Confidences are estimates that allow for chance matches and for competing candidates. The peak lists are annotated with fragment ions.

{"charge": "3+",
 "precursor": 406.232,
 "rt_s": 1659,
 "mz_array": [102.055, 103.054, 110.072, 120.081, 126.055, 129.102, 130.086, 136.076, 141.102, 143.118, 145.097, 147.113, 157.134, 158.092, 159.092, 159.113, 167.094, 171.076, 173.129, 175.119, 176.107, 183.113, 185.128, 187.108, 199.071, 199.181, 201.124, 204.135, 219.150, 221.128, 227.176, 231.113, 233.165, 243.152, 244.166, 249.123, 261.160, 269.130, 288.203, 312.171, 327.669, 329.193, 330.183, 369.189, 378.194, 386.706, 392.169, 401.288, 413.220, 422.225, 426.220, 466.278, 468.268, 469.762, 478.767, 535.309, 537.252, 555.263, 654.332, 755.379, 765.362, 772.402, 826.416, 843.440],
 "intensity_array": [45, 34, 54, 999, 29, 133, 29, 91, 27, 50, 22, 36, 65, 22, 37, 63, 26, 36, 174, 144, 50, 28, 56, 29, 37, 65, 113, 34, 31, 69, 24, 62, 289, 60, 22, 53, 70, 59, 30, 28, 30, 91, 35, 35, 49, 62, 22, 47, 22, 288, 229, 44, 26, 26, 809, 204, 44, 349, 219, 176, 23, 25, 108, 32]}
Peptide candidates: not identified

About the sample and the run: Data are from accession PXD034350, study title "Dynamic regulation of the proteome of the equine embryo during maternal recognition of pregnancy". Material from Equus caballus was analysed. Embryo samples concentrated on 10K Amicon filters, short SDS-PAGE, in-gel reduction, alkylation, LysC and trypsin digestion; nano-LC on a 50 cm C18 EasySpray column coupled to a Q Exactive HF-X, data-dependent acquisition, MaxQuant analysis. Recorded for this sample: material: embryo (conceptus). Proteolytic enzyme: trypsin. Fragmentation used: HCD.